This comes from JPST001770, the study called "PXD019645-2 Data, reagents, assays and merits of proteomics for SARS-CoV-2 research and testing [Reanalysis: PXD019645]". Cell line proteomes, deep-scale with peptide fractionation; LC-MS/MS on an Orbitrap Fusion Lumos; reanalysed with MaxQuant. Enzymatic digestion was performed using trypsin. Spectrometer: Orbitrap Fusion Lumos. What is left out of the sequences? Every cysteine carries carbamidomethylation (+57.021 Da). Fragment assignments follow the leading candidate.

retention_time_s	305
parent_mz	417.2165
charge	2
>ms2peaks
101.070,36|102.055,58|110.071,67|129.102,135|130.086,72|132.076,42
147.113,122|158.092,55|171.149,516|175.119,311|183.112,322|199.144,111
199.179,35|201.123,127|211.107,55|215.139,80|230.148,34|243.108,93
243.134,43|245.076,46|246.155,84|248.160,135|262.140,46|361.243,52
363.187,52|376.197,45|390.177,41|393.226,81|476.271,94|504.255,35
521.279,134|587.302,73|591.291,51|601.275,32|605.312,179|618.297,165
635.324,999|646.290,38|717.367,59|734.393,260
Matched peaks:
y1+ 147.113
y2+ 248.160
y3+ 361.243
y4+ 476.271
y5+ 605.312
y1-H2O+ 129.102
y1-NH3+ 130.086
y2-H2O+ 230.148
y5-H2O+ 587.302
b2-H2O+ 211.107
a1+ 102.055
a2+ 201.123
Interpretation: EVEDLTK - 0.90
Mods: none
Elemental formula: C35H60N8O15
Mass error: +0.8 ppm
Intensity explained: 23%
Precursor neutral mass: 832.418 Da
Residues whose order the peaks leave open: E1-V2
Apparently also in the isolation window: VVNQFAR, charge 2, m/z 417.23; its peaks: y1+ 175.119, b2+ 199.144, y2+ 246.155, y3+ 393.226, y4+ 521.279, y5+ 635.324, y6+ 734.393